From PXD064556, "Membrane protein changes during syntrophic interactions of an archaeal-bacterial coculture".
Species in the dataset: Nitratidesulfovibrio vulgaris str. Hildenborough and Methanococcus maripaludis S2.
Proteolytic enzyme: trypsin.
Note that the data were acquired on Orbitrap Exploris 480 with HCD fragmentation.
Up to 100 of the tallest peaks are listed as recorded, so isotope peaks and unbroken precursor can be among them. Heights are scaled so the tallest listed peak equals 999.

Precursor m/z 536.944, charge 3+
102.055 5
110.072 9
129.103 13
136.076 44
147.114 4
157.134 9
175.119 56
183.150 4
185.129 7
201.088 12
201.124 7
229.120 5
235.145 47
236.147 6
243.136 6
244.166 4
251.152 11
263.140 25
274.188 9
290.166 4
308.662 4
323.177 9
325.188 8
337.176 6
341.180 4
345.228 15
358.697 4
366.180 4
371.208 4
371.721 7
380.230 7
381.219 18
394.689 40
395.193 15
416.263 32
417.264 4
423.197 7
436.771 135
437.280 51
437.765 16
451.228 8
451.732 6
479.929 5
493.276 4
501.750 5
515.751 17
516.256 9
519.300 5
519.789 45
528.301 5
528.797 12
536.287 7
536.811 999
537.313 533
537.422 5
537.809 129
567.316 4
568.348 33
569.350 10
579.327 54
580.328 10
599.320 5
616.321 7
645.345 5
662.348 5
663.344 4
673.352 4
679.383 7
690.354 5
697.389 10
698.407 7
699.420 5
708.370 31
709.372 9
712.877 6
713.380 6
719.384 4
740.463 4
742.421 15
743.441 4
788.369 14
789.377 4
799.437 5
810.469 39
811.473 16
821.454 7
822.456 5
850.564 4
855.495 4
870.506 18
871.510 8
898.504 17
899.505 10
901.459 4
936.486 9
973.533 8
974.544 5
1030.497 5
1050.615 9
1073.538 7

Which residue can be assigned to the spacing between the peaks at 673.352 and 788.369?
Difference 115.017, in line with aspartate (D) (residue mass 115.027).

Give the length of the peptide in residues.
It contains 14 residues.

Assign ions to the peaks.
175.119 = y1, 274.188 = y2, 345.228 = y3, 416.263 = y4, 579.327 = y5, 290.166 = y5²⁺, 708.370 = y6, 821.454 = y7, 936.486 = y8, 1073.538 = y9, 662.348 = y11²⁺, 423.197 = b4, 673.352 = b6, 337.176 = b6²⁺, 788.369 = b7, 394.689 = b7²⁺, 901.459 = b8, 451.228 = b8²⁺, 1030.497 = b9, 515.751 = b9²⁺, 690.354 = y6-H2O, 645.345 = a6, 366.180 = DIH internal, 102.055 = immonium E, 110.072 = immonium H, 136.076 = immonium Y, 395.193 = b7²⁺ iso1, 417.264 = y4 iso1, 451.732 = b8²⁺ iso1, 516.256 = b9²⁺ iso1, 580.328 = y5 iso1, 709.372 = y6 iso1, 789.377 = b7 iso1, 822.456 = y7 iso1

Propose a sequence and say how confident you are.
GDIHLHDLEYAAVR
Reliability: very high